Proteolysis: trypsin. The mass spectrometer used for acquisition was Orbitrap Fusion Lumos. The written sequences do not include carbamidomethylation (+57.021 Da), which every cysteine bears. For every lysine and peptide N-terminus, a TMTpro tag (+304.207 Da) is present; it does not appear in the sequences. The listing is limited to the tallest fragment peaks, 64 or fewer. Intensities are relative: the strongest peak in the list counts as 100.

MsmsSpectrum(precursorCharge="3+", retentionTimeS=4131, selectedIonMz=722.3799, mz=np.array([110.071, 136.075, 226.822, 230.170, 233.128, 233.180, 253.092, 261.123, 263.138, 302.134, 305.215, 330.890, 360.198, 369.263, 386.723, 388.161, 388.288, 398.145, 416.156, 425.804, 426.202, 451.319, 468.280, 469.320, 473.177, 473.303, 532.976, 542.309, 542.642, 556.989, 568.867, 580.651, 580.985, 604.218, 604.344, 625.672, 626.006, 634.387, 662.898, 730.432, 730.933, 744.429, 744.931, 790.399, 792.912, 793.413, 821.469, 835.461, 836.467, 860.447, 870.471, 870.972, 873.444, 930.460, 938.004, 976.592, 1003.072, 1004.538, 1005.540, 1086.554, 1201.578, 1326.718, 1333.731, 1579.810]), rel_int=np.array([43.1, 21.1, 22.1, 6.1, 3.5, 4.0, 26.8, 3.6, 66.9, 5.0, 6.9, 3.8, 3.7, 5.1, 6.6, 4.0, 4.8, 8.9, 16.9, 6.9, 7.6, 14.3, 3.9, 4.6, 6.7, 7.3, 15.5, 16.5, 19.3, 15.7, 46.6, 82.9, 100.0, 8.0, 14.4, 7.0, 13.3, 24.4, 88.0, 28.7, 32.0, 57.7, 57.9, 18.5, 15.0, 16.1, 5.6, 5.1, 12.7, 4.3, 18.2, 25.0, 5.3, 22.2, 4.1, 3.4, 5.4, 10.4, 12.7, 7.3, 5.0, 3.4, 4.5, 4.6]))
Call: KISAQMGYHDYPF
Reliability: 99%
Formula: C88[13C]14H151N19[15N]4O26S | Calculated monoisotopic mass: 2164.1272 Da | Measured neutral mass: 2164.118 Da | Residues whose order the peaks leave open: A4-Q5, H9-D10, P12-F13
Annotated peaks:
110.07	Imm-H
136.08	Imm-Y
263.14	y2
305.22	whole tag
369.26	b1(2+)
416.16	YHD internal
425.80	b2(2+)
426.20	y3
469.32	b3(2+)
473.18	GYHD internal
568.87	b5(2+)
634.39	b6(2+)
662.90	b7(2+)
744.43	b8(2+)
744.93	b8(2+) M+1
870.47	b10(2+)
870.97	b10(2+) M+1